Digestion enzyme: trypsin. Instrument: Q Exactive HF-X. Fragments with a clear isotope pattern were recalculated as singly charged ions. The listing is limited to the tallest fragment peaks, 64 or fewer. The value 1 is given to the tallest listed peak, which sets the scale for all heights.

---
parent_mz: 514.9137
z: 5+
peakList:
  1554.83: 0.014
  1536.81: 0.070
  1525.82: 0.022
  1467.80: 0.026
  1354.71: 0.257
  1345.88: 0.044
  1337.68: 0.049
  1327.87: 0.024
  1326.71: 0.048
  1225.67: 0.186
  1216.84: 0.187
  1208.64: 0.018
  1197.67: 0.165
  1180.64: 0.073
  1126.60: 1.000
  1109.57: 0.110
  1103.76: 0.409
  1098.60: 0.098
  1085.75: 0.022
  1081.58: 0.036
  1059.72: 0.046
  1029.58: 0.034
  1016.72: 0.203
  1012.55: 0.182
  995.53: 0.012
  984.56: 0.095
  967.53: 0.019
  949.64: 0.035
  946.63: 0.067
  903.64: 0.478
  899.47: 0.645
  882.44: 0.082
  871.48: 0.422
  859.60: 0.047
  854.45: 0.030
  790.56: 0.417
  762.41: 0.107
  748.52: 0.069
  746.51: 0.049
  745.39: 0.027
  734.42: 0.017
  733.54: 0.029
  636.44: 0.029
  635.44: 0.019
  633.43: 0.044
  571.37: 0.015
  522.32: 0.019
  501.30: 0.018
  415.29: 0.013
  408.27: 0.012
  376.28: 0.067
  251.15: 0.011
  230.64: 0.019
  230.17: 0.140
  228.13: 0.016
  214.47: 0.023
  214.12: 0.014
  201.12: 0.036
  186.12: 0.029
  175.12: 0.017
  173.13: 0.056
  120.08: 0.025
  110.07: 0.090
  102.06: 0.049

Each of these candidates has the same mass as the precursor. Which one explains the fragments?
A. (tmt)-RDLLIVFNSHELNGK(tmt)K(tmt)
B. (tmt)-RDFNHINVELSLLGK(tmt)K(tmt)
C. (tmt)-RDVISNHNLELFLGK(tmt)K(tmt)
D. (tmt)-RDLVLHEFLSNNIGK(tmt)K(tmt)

The peptide is (tmt)-RDFNHINVELSLLGK(tmt)K(tmt) (B). The counts of b and y ions that match are 5 for A, 18 for B, 6 for C and 6 for D.

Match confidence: near certain
Fragment assignments:
y1: 376.28
y2: 733.54
y3: 790.56
y4: 903.64
y5: 1016.72
y6: 1103.76
y7: 1216.84
y8: 1345.88
b2: 501.30
b2^2+: 251.15
b4: 762.41
b5: 899.47
b6: 1012.55
b7: 1126.60
b8: 1225.67
b9: 1354.71
b10: 1467.80
b11: 1554.83
y6-H2O: 1085.75
y8-H2O: 1327.87
b4-NH3: 745.39
b5-NH3: 882.44
b6-NH3: 995.53
b7-NH3: 1109.57
b8-NH3: 1208.64
b9-NH3: 1337.68
b11-H2O: 1536.81
a4: 734.42
a5: 871.48
a6: 984.56
a7: 1098.60
a8: 1197.67
a9: 1326.71
int. LS-CO: 173.13
int. NV-CO: 186.12
int. LS: 201.12
int. NV: 214.12
int. IN: 228.13
int. GK(tmt): 415.29
imm. E: 102.06
imm. H: 110.07
imm. F: 120.08
whole tag: 230.17